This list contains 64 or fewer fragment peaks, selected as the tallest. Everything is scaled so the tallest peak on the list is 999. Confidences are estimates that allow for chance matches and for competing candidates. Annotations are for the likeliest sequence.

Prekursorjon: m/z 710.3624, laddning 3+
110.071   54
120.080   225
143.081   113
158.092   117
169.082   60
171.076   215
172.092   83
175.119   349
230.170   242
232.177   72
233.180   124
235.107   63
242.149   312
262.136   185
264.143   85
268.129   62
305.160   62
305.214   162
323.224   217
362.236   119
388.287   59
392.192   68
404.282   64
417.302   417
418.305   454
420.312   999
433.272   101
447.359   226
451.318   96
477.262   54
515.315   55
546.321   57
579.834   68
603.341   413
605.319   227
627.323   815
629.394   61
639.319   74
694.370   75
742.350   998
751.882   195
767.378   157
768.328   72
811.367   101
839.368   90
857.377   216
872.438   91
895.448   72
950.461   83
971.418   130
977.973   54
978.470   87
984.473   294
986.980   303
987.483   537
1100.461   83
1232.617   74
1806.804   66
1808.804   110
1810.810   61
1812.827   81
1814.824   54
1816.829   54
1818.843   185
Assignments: F immonium = 120.080 | y1-NH3 = 158.092 | y1 = 175.119 | y2-NH3 = 305.160 | cleaved tag = 305.214 | y3-NH3 = 392.192 | b3²⁺ = 515.315 | b4²⁺ = 579.834 | y5 = 627.323 | b6²⁺ = 694.370 | y6 = 742.350 | b7²⁺ = 751.882 | y7-H2O = 839.368 | y7 = 857.377 | b10-H2O²⁺ = 895.448 | y8 = 971.418 | y9 = 1100.461
Interpretation: [TMTpro]-YK[TMTpro]EENDDFASFR (prob. 0.99)
Mods: a TMTpro tag on the N-terminus and a TMTpro tag on K2; Elemental formula: C83[13C]14H143N19[15N]4O30; Monoisotopic mass: 2128.0722 Da; Matched intensity: 33%; Cleavages seen: 6 of 11; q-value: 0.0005; Source protein: Histidine-rich glycoprotein (HRG, P04196); Location: 165-176; Organism: Homo sapiens

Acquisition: Material from Homo sapiens was analysed. Cleavage enzyme: trypsin. Instrument and fragmentation method: Orbitrap Exploris 480, HCD.